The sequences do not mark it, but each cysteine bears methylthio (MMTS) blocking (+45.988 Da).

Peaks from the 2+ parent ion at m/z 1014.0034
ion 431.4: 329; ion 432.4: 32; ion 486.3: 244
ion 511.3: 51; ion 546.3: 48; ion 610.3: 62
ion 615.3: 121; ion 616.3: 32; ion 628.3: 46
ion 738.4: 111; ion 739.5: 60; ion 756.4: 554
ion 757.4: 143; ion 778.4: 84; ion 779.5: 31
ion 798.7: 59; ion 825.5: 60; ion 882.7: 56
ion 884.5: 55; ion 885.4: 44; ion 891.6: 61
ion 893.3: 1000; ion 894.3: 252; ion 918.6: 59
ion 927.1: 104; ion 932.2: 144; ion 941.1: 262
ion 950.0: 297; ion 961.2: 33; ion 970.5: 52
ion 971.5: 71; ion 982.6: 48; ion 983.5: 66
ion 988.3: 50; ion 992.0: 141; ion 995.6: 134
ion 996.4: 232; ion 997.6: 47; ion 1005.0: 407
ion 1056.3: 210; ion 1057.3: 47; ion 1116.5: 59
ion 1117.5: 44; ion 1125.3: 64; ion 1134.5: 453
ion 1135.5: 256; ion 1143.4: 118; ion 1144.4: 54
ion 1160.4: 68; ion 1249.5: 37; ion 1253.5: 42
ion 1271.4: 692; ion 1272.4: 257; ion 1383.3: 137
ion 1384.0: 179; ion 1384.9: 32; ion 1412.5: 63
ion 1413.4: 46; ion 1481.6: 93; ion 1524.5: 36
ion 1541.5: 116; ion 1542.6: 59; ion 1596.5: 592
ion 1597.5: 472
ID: TRIDEYDYSKPLDGQVK
Conf.: 99%
Molecular formula: C89H139N23O31; Error: -4.2 ppm; Matched intensity: 77%; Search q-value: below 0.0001; Measured neutral mass: 2025.992 Da; Residues the ladder does not order: T1-D4, P11-L12, G14-V16
Marked peaks: 431.4 y4, 546.3 y5, 756.4 y7, 884.5 y8, 971.5 y9, 1134.5 y10, 1249.5 y11, 1412.5 y12, 1541.5 y13, 615.3 b5, 778.4 b6, 893.3 b7, 1056.3 b8, 1143.4 b9, 1271.4 b10, 1481.6 b12, 1596.5 b13, 941.1 b16 2+, 738.4 y7-H2O, 1116.5 y10-H2O, 1524.5 y13-NH3, 1125.3 b9-H2O, 1253.5 b10-H2O, 486.3 b4 or y9 2+, 1005.0 precursor-H2O 2+, 432.4 y4 13C, 616.3 b5 13C, 739.5 y7-H2O 13C, 757.4 y7 13C, 779.5 b6 13C, 894.3 b7 13C, 1057.3 b8 13C, 1135.5 y10 13C, 1144.4 b9 13C, 1272.4 b10 13C, 1413.4 y12 13C, 1542.6 y13 13C, 1597.5 b13 13C

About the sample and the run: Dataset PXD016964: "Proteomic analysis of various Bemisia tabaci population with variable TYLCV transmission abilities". Biological source: Bemisia tabaci. Proteins were cut into peptides with trypsin. Measured on LTQ Orbitrap Velos. Fragment tolerance: 0.5 m/z.